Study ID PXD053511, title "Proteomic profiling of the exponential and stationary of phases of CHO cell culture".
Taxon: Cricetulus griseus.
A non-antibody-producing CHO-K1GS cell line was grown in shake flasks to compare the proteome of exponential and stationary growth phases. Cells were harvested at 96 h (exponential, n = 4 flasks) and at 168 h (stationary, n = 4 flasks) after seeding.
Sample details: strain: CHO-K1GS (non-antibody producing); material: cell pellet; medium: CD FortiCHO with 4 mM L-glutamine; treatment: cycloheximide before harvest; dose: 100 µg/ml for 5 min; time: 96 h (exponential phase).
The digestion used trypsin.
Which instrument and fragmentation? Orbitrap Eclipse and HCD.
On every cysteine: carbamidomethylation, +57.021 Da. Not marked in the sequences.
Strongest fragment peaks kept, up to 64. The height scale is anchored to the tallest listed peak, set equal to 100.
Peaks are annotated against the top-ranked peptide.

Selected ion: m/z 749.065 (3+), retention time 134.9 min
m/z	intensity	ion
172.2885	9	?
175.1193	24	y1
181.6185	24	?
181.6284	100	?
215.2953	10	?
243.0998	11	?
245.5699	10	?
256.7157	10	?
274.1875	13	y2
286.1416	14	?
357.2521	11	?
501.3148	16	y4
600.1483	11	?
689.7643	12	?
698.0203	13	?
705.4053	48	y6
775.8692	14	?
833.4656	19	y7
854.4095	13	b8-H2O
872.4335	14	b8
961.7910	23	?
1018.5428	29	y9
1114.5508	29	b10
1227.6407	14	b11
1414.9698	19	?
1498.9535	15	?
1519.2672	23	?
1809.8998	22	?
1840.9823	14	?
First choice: HFLQASSTIELGQQGFVQVR [very likely]
Modifications: none
Theoretical neutral mass: 2244.1651 Da
Explained intensity: 38%
Bonds covered: 8 of 19
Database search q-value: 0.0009
Source protein: Endoglin (Eng, A0A8C2MBV1)